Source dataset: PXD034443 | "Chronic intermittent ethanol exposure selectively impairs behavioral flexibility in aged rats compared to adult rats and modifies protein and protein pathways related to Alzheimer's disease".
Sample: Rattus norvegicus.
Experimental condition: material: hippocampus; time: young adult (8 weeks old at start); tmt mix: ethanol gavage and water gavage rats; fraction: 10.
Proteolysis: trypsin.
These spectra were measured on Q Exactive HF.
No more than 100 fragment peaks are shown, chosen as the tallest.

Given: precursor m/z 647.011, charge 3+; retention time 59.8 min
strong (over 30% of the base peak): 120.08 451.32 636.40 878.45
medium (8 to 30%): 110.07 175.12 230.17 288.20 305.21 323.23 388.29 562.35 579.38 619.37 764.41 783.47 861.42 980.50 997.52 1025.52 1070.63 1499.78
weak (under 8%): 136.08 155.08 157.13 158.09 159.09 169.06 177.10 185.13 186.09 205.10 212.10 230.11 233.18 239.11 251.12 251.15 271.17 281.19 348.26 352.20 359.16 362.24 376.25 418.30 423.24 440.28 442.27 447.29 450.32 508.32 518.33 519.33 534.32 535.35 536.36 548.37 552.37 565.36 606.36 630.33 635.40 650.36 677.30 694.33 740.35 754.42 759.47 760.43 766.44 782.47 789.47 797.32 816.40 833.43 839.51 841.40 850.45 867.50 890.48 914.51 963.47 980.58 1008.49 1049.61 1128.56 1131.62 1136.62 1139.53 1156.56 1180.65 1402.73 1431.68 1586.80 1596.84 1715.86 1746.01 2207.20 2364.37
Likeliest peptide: AITHLNNNFMFGQK[+304.2071]
Confidence: 0.99
Mods: a TMTpro tag on K14
Formula: C81[13C]7H136N22[15N]2O23S
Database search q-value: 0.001
Source protein: Heterogeneous nuclear ribonucleoprotein L (Hnrnpl, F1LQ48)
Residues: 469-482
Precursor neutral mass: 1938.011 Da
Annotation:
451.32: y1
579.38: y2
636.40: y3
783.47: y4
914.51: y5
185.13: b2
423.24: b4
650.36: b6
764.41: b7
878.45: b8
1025.52: b9
1156.56: b10
562.35: y2-NH3
619.37: y3-NH3
766.44: y4-NH3
861.42: b8-NH3
1008.49: b9-NH3
1139.53: b10-NH3
157.13: a2
850.45: a8
997.52: a9
1128.56: a10
158.09: int. GQ-CO
177.10: int. FG-CO
186.09: int. GQ
205.10: int. FG
239.11: int. TH
251.15: int. HL
352.20: int. ITH
110.07: imm(H)
120.08: imm(F)
305.21: tag ion